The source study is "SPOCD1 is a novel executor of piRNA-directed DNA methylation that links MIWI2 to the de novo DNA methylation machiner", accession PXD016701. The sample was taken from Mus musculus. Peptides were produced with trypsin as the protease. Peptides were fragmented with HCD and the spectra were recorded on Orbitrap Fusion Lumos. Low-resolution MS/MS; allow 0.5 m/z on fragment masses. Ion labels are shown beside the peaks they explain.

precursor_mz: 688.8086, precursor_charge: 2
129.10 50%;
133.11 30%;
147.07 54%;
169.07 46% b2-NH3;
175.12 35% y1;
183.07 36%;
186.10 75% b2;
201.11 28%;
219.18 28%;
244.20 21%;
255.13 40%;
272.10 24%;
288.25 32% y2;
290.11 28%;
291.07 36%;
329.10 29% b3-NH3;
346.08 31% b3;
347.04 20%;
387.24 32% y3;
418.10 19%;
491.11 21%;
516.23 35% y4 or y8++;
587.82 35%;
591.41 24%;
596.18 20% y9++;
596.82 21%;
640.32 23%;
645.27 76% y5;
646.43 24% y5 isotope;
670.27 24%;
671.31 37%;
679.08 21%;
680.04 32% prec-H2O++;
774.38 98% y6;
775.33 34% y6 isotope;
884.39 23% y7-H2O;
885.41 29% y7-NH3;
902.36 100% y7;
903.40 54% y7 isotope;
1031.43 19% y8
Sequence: GQC(+57.02)EQEEEVLR - very strong
Modified residues: carbamidomethylation on C3; Elemental formula: C54H89N17O23S; Error: -0.8 ppm; Explained intensity: 57%; Backbone bonds with an ion: 8 of 10; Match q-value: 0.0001; Precursor neutral mass: 1375.603 Da; Order not shown by the fragments: G1-Q2